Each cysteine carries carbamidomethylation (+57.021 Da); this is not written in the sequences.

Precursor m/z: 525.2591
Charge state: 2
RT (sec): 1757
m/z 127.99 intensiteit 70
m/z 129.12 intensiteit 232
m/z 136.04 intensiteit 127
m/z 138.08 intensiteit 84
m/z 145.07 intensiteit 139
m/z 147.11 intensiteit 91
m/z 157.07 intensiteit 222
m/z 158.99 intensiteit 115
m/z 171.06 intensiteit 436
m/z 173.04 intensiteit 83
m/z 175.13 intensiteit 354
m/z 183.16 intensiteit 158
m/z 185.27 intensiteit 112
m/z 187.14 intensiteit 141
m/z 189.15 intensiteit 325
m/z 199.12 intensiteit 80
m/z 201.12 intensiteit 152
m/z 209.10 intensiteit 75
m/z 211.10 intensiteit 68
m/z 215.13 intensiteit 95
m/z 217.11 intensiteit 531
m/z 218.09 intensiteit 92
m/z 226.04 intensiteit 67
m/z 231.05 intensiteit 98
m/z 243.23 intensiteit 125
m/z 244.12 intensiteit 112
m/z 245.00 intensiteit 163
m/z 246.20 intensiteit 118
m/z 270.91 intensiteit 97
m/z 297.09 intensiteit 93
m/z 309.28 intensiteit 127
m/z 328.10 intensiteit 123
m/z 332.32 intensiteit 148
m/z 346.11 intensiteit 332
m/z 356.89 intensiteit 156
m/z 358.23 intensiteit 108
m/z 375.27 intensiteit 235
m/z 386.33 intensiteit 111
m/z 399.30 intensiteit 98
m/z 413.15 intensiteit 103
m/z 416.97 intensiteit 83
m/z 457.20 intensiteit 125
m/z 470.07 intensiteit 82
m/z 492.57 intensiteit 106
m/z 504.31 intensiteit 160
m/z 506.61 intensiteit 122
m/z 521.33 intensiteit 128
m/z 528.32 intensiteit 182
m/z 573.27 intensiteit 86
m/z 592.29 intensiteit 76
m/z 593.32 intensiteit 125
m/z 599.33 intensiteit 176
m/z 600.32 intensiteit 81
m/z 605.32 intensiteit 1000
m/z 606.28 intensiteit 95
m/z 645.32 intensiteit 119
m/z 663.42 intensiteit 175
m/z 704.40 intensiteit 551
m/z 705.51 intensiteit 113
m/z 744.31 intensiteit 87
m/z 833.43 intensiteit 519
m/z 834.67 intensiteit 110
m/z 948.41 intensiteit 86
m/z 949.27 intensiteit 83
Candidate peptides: {"TDEVTESLR": "99%"}
Theoretical neutral mass: 1048.5037 Da
Precursor error: -0.0 ppm
Source protein: 5-methyltetrahydropteroyltriglutamate--homocysteine methyltransferase (metE, A0R6Q9)
Position in protein: 750-758
Taxon: Mycolicibacterium smegmatis
Precursor neutral mass: 1048.504 Da
Order taken from the database: S7-L8
What each peak is:
* 175.13 = y1
* 189.15 = a2
* 199.12 = b2-H2O
* 217.11 = b2
* 328.10 = b3-H2O
* 346.11 = b3
* 358.23 = y3-NH3
* 375.27 = y3
* 504.31 = y4
* 528.32 = b5-H2O
* 605.32 = y5
* 606.28 = y5 M+1
* 704.40 = y6
* 705.51 = y6 M+1
* 744.31 = b7-H2O
* 833.43 = y7
* 948.41 = y8

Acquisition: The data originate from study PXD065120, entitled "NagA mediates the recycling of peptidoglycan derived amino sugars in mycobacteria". Organism: Mycolicibacterium smegmatis. Sample conditions: material: whole cells; medium: Middlebrook 7H9; time: mid-exponential phase (OD600 0.8); genotype: nagA deletion mutant. The proteins had been digested by trypsin. Which instrument? Orbitrap Fusion. Fragment tolerance: 0.5 m/z.